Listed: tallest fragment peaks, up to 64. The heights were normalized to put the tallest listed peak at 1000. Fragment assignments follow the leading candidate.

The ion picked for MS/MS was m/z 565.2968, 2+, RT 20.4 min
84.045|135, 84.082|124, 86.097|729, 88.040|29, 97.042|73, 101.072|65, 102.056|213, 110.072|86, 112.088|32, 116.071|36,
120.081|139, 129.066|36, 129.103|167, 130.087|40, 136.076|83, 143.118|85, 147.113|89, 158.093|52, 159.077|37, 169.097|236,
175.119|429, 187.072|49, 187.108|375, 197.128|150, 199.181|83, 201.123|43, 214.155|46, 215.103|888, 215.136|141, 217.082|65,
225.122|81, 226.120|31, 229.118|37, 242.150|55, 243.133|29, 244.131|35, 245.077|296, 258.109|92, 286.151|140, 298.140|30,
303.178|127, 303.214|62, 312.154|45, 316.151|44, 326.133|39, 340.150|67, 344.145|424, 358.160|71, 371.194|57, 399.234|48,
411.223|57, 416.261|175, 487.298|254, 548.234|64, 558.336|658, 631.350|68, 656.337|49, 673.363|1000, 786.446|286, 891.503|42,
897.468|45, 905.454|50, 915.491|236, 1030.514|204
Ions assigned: 84.045 = imm E-H2O, 86.097 = imm L/I, 88.040 = imm D, 101.072 = imm Q, 102.056 = imm E, 112.088 = imm R-NH3, 158.093 = y1-NH3, 159.077 = int(DA-CO), 175.119 = y1, 187.072 = int(DA), 187.108 = a2, 201.123 = int(ID-CO), 214.155 = int(IQ-CO), 215.103 = b2, 217.082 = int(DE-CO), 225.122 = int(EI-H2O), 229.118 = int(ID), 242.150 = int(IQ), 243.133 = int(EI), 245.077 = int(DE), 258.109 = int(DAA), 286.151 = y2-NH3, 303.178 = y2, 316.151 = a3, 326.133 = b3-H2O, 340.150 = int(DEI-H2O), 344.145 = b3, 358.160 = int(DEI), 371.194 = int(IDAA), 399.234 = y3-NH3, 416.261 = y3, 487.298 = y4, 558.336 = y5, 656.337 = y6-NH3, 673.363 = y6, 786.446 = y7, 915.491 = y8, 1030.514 = y9
Putative peptide: VDEIDAAIQR [99%]
Mods: none; Explained intensity: 79%; Backbone bonds with an ion: 9 of 9; Protein match: Microtubule-actin cross-linking factor 1, isoforms 6/7 (MACF1, O94854); Location: 1790-1799; Protein's organism: Homo sapiens; Measured neutral mass: 1128.579 Da; Residues the ladder does not order: none

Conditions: The analysed material came from Homo sapiens. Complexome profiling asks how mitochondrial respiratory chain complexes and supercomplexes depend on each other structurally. Sample conditions: run type: fraction series; strain: 143B osteosarcoma-derived cybrid; genotype: lacking mitochondrial MT-CO2 (Cox2); extract: blue-native gel slice, in-gel tryptic digest; fraction: 36. Enzyme: trypsin. The spectra come from Q Exactive, and fragmentation was by HCD.